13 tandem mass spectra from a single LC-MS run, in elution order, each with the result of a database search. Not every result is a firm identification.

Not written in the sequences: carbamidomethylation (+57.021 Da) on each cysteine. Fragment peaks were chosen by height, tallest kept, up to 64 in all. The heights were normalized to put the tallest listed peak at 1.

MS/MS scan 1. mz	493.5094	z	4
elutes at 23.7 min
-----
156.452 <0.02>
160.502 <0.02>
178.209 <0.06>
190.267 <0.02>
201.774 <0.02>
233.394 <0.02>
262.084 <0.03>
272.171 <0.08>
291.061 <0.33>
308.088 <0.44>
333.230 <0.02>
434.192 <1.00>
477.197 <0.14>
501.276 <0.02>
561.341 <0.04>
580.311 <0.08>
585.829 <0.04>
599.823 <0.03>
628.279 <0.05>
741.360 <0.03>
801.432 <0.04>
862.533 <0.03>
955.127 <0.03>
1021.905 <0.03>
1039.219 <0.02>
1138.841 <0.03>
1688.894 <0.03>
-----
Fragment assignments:
y8+: 801.432
y10++ +SL: 501.276
y12++ +GT: 580.311
b6+: 628.279
b7+ +I: 741.360
Sequence: GYHGVNIAGTSLGGVNGNRK (0.90)
Chemical formula: C83H135N29O27 | Monoisotopic mass: 1970.0082 Da | Bonds covered: 5 of 19 | Observed mass: 1970.008 Da

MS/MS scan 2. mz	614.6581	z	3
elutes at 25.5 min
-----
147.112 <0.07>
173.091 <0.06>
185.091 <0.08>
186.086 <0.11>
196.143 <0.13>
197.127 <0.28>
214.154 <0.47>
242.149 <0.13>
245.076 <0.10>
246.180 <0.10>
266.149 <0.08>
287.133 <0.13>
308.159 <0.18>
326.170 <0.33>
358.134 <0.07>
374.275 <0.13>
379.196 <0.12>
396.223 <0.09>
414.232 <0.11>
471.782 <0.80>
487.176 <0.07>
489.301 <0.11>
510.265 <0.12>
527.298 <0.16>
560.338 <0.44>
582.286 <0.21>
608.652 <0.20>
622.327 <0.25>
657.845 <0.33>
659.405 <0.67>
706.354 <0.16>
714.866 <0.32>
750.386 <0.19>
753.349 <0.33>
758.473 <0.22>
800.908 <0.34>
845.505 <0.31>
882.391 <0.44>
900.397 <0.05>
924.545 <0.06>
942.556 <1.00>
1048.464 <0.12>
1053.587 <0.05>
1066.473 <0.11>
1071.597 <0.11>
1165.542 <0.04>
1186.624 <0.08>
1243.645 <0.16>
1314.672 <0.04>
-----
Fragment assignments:
y1+ +K: 147.112
y2+ +V: 246.180
y3+ +K: 374.275
y4+ +D: 489.301
y5+ +A: 560.338
y6+ +V: 659.405
y7+ +V: 758.473
y8+ +S: 845.505
y9+ +P: 942.556
y9++: 471.782
y10+ +E: 1071.597
y11+ +D: 1186.624
y12+ +G: 1243.645
y12++: 622.327
y13+ +A: 1314.672
y13++: 657.845
y14++ +N: 714.866
y15++ +A: 750.386
y16++ +T: 800.908
b2+ +QI: 242.149
b4+ +TA: 414.232
b9+: 900.397
y9-H2O+: 924.545
y10-H2O+: 1053.587
y10-H2O++: 527.298
y14-NH3++: 706.354
b3-NH3+: 326.170
b4-H2O+: 396.223
b5-H2O+: 510.265
b6-NH3+: 582.286
b8-H2O+: 753.349
b9-H2O+: 882.391
b11-H2O+: 1066.473
b12-H2O+: 1165.542
a2+: 214.154
p-H2O+++: 608.652
int. TA: 173.091
int. PS: 185.091
int. AN: 186.086
int. DE: 245.076
int. TAN: 287.133
int. NAGD: 358.134
Sequence: QITANAGDEPSVVADKVK (0.99)
Chemical formula: C78H132N22O29 | Monoisotopic mass: 1840.9531 Da | Bonds covered: 16 of 17 | Observed mass: 1840.952 Da

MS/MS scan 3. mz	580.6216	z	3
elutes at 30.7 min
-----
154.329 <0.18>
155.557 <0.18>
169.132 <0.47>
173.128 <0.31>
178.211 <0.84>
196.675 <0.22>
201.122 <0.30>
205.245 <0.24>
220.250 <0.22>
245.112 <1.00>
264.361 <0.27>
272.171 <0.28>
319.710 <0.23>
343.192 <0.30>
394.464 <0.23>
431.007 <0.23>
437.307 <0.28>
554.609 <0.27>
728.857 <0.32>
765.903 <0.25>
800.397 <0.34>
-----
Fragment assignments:
y2+ +PR: 272.171
y5++ +LHY: 343.192
y6+ +D: 800.397
y11++: 728.857
a2+: 169.132
Sequence: PVSHDLYQDLHYPR (0.90)
Chemical formula: C79H114N22O23 | Monoisotopic mass: 1738.8427 Da | Bonds covered: 4 of 13 | Observed mass: 1738.843 Da

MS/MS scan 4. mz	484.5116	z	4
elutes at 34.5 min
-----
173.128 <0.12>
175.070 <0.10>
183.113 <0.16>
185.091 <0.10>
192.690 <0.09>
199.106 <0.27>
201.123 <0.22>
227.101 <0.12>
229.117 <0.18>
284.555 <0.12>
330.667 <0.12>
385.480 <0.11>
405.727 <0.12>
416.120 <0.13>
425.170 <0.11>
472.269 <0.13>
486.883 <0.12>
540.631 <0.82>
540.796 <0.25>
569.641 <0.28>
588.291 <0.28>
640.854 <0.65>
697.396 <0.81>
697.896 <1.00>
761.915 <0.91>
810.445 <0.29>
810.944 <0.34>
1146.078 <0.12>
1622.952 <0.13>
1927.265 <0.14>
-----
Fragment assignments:
y7++: 472.269
y8++ +H: 540.796
y10++ +SL: 640.854
y11++ +L: 697.396
y12++ +E: 761.915
y13++ +P: 810.445
y13+++: 540.631
y13++++: 405.727
y14+++ +S: 569.641
b2+ +LD: 229.117
a2+: 201.123
int. SP: 185.091
int. PE-CO: 199.106
int. PE: 227.101
y11++ 13C: 697.896
y13++ 13C: 810.944
Sequence: LDSPELSLHERELLQR (0.90)
Chemical formula: C83H139N25O28 | Monoisotopic mass: 1934.0221 Da | Bonds covered: 7 of 15 | Observed mass: 1934.017 Da

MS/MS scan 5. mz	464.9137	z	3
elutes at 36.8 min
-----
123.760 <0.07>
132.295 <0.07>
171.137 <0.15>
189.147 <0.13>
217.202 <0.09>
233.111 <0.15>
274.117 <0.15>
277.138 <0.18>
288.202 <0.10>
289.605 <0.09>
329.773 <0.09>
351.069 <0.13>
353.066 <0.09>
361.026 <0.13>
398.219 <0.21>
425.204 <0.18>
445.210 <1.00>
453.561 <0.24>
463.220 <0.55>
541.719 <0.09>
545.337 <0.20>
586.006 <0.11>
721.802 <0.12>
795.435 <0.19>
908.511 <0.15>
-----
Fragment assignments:
y2+ +LR: 288.202
y4+ +EK: 545.337
y6+ +SY: 795.435
y6++: 398.219
y7+ +L: 908.511
Sequence: NPSWLSYEKLR (0.90)
Chemical formula: C64H97N17O18 | Monoisotopic mass: 1391.7197 Da | Bonds covered: 4 of 10 | Observed mass: 1391.719 Da

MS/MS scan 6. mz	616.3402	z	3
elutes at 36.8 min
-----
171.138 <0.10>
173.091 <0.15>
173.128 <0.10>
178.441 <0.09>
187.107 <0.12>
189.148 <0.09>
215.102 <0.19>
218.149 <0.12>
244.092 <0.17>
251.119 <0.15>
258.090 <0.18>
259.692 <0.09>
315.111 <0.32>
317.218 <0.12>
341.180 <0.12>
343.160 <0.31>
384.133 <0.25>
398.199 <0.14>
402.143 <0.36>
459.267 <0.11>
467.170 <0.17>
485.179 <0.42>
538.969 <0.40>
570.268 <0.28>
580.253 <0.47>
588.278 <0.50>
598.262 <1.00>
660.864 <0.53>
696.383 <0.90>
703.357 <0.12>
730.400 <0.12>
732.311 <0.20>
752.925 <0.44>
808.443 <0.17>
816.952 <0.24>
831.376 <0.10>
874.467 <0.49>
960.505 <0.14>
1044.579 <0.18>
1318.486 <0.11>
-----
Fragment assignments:
y2+ +AK: 218.149
y3+ +V: 317.218
y9+: 1044.579
y11++ +YL: 660.864
y12++ +A: 696.383
y13++ +L: 752.925
y14++ +Q: 816.952
y15++ +D: 874.467
b2+ +VD: 215.102
b3+ +Q: 343.160
y14-NH3++: 808.443
a2+: 187.107
Sequence: VDQLAYLTNQRVEVAK (0.99)
Chemical formula: C81H135N23O26 | Monoisotopic mass: 1845.9949 Da | Bonds covered: 8 of 15 | Observed mass: 1845.999 Da

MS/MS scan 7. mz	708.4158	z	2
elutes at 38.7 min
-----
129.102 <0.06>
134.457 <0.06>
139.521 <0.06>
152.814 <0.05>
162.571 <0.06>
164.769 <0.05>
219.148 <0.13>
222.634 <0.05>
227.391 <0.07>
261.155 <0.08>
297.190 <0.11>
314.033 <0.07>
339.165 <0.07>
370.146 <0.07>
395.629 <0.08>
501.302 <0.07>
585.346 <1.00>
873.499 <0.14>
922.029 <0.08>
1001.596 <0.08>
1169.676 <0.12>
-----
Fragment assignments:
y2+ +NK: 261.155
y8+: 873.499
y9+ +K: 1001.596
y9++: 501.302
y11+ +PA: 1169.676
y11++: 585.346
y1-H2O+: 129.102
a2+: 219.148
int. PAK: 297.190
Sequence: FVPAKVLTDAINK (0.90)
Chemical formula: C66H110N16O18 | Monoisotopic mass: 1414.8184 Da | Bonds covered: 4 of 12 | Observed mass: 1414.817 Da

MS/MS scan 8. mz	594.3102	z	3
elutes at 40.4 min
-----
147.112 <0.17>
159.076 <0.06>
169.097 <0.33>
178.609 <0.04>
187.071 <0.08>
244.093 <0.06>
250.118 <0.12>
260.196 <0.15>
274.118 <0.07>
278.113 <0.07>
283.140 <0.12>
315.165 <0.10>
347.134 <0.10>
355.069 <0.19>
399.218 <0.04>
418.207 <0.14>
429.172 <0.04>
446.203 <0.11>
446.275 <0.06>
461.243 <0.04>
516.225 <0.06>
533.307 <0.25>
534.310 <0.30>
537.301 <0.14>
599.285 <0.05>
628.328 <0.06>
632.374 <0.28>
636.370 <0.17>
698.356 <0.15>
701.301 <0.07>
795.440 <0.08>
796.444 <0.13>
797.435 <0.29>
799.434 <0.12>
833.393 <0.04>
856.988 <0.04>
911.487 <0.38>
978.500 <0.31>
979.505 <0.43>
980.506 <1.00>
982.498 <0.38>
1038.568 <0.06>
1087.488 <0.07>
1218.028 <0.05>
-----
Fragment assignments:
y5+: 599.285
y6+ +V: 698.356
y7+ +V: 797.435
y7++: 399.218
y10+ +GAL: 1038.568
b2+ +GE: 187.071
b3+ +G: 244.093
a2+: 159.076
Sequence: GEGVLADTGALVVETGHR (0.90)
Chemical formula: C75H125N23O27 | Monoisotopic mass: 1779.9115 Da | Bonds covered: 6 of 17 | Observed mass: 1779.909 Da

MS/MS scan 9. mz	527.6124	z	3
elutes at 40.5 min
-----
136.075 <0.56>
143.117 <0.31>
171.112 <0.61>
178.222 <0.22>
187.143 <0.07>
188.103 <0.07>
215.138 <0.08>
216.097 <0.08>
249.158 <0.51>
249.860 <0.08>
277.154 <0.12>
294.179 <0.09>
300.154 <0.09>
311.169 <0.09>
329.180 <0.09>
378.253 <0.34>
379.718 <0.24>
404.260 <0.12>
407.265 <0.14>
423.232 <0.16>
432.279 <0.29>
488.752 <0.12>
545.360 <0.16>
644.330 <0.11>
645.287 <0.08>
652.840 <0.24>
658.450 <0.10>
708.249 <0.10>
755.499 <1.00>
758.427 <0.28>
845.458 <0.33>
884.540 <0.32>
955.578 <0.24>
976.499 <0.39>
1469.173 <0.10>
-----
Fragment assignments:
y3+ +TKR: 404.260
y6+ +PWA: 758.427
y6++: 379.718
y7+ +S: 845.458
y7++: 423.232
y8+ +M: 976.499
y8++: 488.752
y11++ +NTI: 652.840
b2+ +YL: 277.154
y11-NH3++: 644.330
a2+: 249.158
int. TI-CO: 187.143
int. NT-CO: 188.103
int. TI: 215.138
int. NT: 216.097
int. LNT-H2O: 311.169
int. LNT: 329.180
imm. Y: 136.075
Sequence: YLNTIMSPWATKR (0.90)
Chemical formula: C72H113N19O19S | Monoisotopic mass: 1579.8181 Da | Bonds covered: 5 of 12 | Observed mass: 1579.815 Da
Probably mixed in: VAEPLITLAK (2+), giving b2+ 171.112, b3+ 300.154, y4+ 432.279, y5+ 545.360, y6+ 658.450, y7+ 755.499, y8+ 884.540, y9+ 955.578

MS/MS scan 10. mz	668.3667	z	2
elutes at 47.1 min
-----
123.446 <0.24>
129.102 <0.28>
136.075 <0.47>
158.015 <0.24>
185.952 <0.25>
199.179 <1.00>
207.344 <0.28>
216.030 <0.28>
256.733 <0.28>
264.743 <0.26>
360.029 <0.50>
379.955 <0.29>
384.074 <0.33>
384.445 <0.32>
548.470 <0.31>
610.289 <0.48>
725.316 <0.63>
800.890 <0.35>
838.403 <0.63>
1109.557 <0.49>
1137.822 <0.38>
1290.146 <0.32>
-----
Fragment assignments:
y6+: 610.289
y7+ +D: 725.316
y8+ +L: 838.403
y11+ +SAL: 1109.557
a2+: 199.179
imm. Y: 136.075
Sequence: LISALLDGGYSAR (0.90)
Chemical formula: C59H98N16O19 | Monoisotopic mass: 1334.7194 Da | Bonds covered: 4 of 12 | Observed mass: 1334.719 Da

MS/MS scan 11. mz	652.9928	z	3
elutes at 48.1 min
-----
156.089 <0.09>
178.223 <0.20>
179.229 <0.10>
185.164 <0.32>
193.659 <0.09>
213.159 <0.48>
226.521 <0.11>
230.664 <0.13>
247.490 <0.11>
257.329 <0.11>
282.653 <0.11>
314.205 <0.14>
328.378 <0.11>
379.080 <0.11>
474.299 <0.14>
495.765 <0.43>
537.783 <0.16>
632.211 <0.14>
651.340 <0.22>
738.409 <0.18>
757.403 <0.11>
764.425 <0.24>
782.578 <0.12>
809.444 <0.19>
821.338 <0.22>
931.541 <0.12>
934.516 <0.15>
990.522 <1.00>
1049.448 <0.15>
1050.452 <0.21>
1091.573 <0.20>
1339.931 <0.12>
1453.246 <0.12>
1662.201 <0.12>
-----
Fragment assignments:
y4+: 474.299
y6+ +TY: 738.409
y7+ +A: 809.444
b7+: 821.338
b9+ +ID: 1049.448
Sequence: ARYEDEGIDVATYLSVR (0.90)
Chemical formula: C85H133N23O30 | Monoisotopic mass: 1955.9589 Da | Bonds covered: 5 of 16 | Observed mass: 1955.957 Da

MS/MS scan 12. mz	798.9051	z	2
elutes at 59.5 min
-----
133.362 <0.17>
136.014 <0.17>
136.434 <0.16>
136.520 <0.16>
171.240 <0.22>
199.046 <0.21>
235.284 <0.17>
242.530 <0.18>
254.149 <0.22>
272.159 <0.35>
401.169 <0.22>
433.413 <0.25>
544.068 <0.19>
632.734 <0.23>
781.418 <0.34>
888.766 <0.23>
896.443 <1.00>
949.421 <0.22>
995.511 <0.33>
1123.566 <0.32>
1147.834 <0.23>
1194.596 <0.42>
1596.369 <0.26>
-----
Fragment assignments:
y7+: 781.418
y8+ +D: 896.443
y9+ +V: 995.511
y10+ +Q: 1123.566
y11+ +A: 1194.596
b3+ +GLT: 272.159
b3-H2O+: 254.149
Sequence: GLTMAQVDAIFSSTR (0.90)
Chemical formula: C68H113N19O23S | Monoisotopic mass: 1595.7977 Da | Bonds covered: 6 of 14 | Observed mass: 1595.796 Da

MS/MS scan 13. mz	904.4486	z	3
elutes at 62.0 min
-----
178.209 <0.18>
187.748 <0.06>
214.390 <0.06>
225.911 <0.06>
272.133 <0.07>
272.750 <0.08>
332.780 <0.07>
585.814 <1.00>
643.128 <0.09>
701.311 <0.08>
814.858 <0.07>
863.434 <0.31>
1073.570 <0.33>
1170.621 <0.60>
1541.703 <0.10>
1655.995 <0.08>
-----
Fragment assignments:
y7+: 863.434
y9+ +PL: 1073.570
y10+ +P: 1170.621
y10++: 585.814
b13+: 1541.703
Sequence: MYNDYLGHSSFILPPLPNTQFTR (0.60)
Observed mass: 2710.324 Da

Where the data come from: The sample was digested using trypsin. Instrument: Orbitrap Fusion Lumos, HCD.